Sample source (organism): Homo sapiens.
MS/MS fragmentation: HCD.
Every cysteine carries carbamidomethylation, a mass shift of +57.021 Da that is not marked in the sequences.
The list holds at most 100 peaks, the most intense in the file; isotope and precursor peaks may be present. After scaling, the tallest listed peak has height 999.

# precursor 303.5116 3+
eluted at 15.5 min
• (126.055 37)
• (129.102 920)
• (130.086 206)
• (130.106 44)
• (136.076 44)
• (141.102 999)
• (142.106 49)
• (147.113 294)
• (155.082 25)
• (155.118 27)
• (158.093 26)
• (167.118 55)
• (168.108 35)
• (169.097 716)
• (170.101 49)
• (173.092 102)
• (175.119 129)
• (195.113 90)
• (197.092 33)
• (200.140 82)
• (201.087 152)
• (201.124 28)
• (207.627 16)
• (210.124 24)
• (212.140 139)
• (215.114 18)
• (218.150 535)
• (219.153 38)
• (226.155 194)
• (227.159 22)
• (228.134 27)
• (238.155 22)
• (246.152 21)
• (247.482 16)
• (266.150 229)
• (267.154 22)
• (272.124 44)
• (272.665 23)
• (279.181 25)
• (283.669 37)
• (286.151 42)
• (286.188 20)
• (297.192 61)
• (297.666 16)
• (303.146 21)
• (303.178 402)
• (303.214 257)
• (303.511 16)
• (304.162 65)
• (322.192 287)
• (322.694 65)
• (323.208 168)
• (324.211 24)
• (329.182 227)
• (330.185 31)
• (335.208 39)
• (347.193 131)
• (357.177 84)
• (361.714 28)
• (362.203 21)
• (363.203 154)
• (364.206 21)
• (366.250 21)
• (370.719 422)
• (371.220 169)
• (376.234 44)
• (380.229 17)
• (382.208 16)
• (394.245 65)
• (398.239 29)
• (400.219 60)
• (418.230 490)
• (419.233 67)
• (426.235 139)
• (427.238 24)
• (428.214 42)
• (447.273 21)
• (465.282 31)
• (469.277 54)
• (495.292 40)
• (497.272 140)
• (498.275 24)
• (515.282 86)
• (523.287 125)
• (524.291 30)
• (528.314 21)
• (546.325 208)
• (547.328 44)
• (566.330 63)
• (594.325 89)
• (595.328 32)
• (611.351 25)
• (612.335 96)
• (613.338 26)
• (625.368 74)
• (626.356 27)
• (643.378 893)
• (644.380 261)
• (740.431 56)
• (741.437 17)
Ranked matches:
1. PAPPKAEAK: 0.99
Molecular formula: C41H69N11O12; Bonds covered: 7 of 8; From protein: Large ribosomal subunit protein uL23 (RPL23A, P62750); Species: Homo sapiens; Precursor neutral mass: 907.513 Da
Matched peaks: 141.102 is a2, 129.102 is y1-H2O, 643.378 is y6, 169.097 is b2, 218.150 is y2, 418.230 is y4, 370.719 is y7 2+, 147.113 is y1, 322.192 is y6 2+, 644.380 is y6 iso1, 266.150 is b3, 329.182 is y3-H2O, 546.325 is y5, 130.086 is y1-NH3, 226.155 is PK internal, 371.220 is y7 2+ iso1, 323.208 is PPK internal, 363.203 is b4, 201.087 is AE internal, 497.272 is PKAEA internal, 426.235 is PKAE internal, 347.193 is y3, 523.287 is PPKAE internal, 173.092 is AE-CO internal, 195.113 is PP internal, 594.325 is PPKAEA internal, 200.140 is y2-H2O, 625.368 is y6-H2O, 419.233 is y4 iso1, 394.245 is APPK internal, 322.694 is y6 2+ iso1, 297.192 is PKA internal, 400.219 is y4-H2O, 740.431 is y7, 167.118 is PP-CO internal, 170.101 is b2 iso1, 142.106 is a2 iso1, 272.124 is AEA internal, 130.106 is y1-H2O iso1, 547.328 is y5 iso1, 335.208 is a4, 219.153 is y2 iso1, 595.328 is PPKAEA internal iso1, 330.185 is y3-H2O iso1, 524.291 is PPKAE internal iso1, 201.124 is y2-NH3, 361.714 is y7-H2O 2+, 626.356 is y6-NH3, 324.211 is PPK internal iso1, 427.238 is PKAE internal iso1, 498.275 is PKAEA internal iso1, 272.665 is b6-H2O 2+, 267.154 is b3 iso1, 238.155 is a3, 227.159 is PK internal iso1, 246.152 is b5 2+, 362.203 is y7-NH3 2+, 364.206 is b4 iso1, 528.314 is y5-H2O, 741.437 is y7 iso1, 303.511 is prec 3+, 247.482 is y7 3+